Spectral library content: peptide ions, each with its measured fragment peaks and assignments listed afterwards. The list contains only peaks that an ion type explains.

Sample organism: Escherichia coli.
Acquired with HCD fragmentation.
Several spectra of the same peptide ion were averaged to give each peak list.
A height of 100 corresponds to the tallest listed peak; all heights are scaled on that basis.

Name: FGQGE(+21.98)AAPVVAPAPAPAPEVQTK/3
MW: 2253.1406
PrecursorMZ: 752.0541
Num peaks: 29
169.133 8 internal-PV-CO
197.128 10 internal-PV
205.097 7 b2
248.160 8 y2
266.150 9 internal-PAP
296.197 9 internal-PVV
333.155 8 b3
351.195 14 y6++
376.219 7 y3
435.240 42 y8++
454.228 7 internal-PEVQ
475.287 11 y4
519.285 20 y10++
701.382 72 y6
772.419 10 y7
851.398 8 a9
869.472 100 y8
879.396 39 b9
940.508 14 y9
950.468 16 a10
961.502 11 y20++
978.465 28 b10
1021.507 35 a11
1037.562 67 y10
1049.502 64 b11
1108.599 10 y11
1189.598 22 a13
1205.652 25 y12
1217.592 29 b13
Reliability: 99%